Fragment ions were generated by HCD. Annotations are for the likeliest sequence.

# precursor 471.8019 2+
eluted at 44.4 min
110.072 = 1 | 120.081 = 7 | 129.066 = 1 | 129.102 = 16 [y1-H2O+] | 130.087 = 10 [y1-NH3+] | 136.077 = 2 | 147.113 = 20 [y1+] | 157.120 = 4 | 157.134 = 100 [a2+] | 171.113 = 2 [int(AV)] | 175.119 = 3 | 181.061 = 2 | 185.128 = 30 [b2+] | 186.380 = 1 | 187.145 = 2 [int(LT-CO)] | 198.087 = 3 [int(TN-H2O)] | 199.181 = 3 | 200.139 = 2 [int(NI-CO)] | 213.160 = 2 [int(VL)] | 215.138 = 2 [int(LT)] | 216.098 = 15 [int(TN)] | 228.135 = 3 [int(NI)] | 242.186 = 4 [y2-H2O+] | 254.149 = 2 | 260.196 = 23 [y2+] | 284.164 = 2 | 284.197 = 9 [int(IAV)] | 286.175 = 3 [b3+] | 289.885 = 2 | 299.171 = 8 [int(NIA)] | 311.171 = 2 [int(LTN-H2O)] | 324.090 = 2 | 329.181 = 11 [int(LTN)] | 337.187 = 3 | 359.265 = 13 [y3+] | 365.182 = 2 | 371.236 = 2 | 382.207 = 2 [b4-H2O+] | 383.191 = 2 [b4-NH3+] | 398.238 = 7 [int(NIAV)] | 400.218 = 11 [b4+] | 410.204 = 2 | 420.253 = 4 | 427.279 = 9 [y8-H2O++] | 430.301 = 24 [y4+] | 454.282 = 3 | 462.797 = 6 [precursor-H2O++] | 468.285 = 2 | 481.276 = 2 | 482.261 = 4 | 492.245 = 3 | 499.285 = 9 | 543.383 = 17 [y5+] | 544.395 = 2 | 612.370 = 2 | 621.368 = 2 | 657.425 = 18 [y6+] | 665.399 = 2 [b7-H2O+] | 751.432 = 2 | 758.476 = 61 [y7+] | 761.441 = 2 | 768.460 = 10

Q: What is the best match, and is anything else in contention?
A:
* ALTNIAVLK - almost certain